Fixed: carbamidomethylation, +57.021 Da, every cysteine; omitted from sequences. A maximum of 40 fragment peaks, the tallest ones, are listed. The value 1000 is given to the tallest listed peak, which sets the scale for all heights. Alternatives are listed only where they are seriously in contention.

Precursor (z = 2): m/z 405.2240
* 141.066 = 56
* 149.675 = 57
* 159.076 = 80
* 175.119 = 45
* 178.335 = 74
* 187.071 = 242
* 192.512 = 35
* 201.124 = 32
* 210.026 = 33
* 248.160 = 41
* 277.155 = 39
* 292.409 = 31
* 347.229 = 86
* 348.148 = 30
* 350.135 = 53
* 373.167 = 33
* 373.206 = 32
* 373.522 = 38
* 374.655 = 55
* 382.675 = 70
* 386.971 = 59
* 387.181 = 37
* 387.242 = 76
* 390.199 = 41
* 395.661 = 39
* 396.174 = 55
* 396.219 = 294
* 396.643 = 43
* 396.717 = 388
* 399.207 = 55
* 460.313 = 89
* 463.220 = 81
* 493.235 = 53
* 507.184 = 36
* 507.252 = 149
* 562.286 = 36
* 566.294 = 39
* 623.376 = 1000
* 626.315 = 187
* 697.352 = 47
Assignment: GEYIVTK, probability 0.90
Modifications: none
Calculated mass: 808.4331 Da
Precursor error: +0.5 ppm
Matched intensity: 52%
Organism: Staphylococcus aureus
Neutral mass: 808.433 Da
Order not fixed by the main ion series: G1-E2, T6-K7
Interpreted peaks: a2 = 159.076, b2 = 187.071, VT internal = 201.124, y2 = 248.160, YI internal = 277.155, y3 = 347.229, b3 = 350.135, p-H2O²⁺ = 396.219, y4 = 460.313, b4 = 463.220, b5 = 562.286, y5 = 623.376

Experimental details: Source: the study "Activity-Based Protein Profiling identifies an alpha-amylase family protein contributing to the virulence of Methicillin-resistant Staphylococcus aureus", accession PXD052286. In terms of species, the sample is from Staphylococcus aureus. Recorded for this sample: strain: USA300 JE2; material: cells; medium: tryptic soy agar with 100 mM MgCl2; time: 24 h growth; extract: streptavidin enrichment of probe-labelled proteins. Digestion was done with trypsin. Mass spectrometer LTQ Orbitrap, fragmentation CID.